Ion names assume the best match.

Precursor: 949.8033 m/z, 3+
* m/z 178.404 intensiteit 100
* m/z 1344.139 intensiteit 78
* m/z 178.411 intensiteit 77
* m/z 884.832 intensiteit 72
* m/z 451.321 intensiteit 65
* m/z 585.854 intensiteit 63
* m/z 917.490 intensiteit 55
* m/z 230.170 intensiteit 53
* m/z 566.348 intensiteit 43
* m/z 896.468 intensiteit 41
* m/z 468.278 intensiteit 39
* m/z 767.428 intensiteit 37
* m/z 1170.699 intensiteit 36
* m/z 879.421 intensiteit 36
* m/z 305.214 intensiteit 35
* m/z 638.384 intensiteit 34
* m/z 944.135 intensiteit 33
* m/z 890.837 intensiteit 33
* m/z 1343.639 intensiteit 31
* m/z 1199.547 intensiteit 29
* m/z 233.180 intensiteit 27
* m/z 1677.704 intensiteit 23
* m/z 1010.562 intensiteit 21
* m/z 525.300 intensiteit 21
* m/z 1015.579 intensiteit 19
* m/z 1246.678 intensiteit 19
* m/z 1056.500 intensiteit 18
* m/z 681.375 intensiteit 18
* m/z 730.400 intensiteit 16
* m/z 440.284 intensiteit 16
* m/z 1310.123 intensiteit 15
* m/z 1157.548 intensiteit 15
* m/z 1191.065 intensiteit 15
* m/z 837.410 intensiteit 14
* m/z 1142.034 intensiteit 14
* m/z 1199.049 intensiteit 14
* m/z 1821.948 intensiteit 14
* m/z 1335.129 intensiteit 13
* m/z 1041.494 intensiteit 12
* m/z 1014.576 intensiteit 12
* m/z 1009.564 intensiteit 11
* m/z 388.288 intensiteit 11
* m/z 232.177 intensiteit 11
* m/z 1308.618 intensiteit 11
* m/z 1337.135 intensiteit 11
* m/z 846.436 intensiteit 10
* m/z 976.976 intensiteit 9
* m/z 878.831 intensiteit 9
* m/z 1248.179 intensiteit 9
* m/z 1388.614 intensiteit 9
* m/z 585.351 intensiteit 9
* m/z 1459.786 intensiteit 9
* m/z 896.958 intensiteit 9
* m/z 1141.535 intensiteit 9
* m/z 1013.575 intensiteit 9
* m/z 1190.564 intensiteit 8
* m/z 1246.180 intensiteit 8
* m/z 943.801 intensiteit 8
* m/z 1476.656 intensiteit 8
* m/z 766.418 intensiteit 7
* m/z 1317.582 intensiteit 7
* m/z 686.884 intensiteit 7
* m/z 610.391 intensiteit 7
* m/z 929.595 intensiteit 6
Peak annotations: tag ion at 305.214 | a1 at 440.284 | y1 at 451.321 | b1 at 468.278 | b2 at 525.300 | y2 at 566.348 | y5(2+) at 585.854 | a3 at 610.391 | b3 at 638.384 | y3 at 681.375 | y7(2+) at 686.884 | y8(2+) at 730.400 | b4 at 767.428 | b5 at 896.468 | precursor-H2O(3+) at 943.801 | precursor-NH3(3+) at 944.135 | b6 at 1056.500 | b15(2+) at 1141.535 | b15(2+) iso1 at 1142.034 | b7 at 1157.548 | y5 at 1170.699 | y16(2+) at 1190.564 | y16(2+) iso1 at 1191.065 | b16(2+) at 1199.049 | b16(2+) iso1 at 1199.547 | b8 at 1317.582 | b9 at 1388.614 | y8 at 1459.786 | b12 at 1677.704
Shortlist:
1) [+304.2071]-YGLEEC[+57.0215]TC[+57.0215]ASSDGK[+304.2071]DDK[+304.2071] (99%)
Mods: a TMTpro tag on the N-terminus, carbamidomethylation on C6, carbamidomethylation on C8, a TMTpro tag on K14 and a TMTpro tag on K17
Calculated monoisotopic mass: 2846.3884 Da
Error: -0.1 ppm
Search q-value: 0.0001
Protein: Disintegrin and metalloproteinase domain-containing protein 10 (ADAM10, O14672)
Protein positions: 575-591
Protein's organism: Homo sapiens
Measured neutral mass: 2846.388 Da

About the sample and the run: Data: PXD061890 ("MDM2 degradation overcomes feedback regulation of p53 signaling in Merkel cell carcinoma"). The sample analysed here came from Homo sapiens. Digestion enzyme: trypsin. Which instrument and fragmentation? Orbitrap Fusion Lumos and HCD.